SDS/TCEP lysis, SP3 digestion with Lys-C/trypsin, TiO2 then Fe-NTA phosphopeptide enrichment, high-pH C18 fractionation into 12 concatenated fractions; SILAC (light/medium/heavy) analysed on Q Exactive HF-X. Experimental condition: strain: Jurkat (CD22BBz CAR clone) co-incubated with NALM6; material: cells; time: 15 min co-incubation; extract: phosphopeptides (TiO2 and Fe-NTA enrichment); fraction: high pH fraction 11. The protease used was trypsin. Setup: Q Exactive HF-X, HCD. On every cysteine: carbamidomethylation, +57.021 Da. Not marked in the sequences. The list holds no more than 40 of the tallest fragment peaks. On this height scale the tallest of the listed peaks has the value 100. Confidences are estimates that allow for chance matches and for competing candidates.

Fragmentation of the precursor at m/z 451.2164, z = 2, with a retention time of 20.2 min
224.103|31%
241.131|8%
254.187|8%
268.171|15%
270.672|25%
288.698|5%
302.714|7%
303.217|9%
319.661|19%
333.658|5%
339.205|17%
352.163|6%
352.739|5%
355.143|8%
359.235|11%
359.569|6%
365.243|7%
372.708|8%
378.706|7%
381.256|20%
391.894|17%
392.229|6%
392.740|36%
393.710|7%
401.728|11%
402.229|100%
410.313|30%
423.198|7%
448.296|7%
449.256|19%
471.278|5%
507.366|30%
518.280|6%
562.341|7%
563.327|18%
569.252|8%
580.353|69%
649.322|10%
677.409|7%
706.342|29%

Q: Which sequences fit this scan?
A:
* GS[Phospho]PQAISR[Label:13C(6)], 0.99

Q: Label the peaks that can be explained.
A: 402.23: precursor-H3PO4 2+ | 580.35: y(5) | 224.10: b(3)-H3PO4 | 381.26: y(3) | 563.33: y(5)-NH3 | 339.21: y(6) 2+ | 268.17: y(2) | 423.20: b(5)-H3PO4 | 562.34: y(5)-H2O | 677.41: y(6) | 352.16: b(4)-H3PO4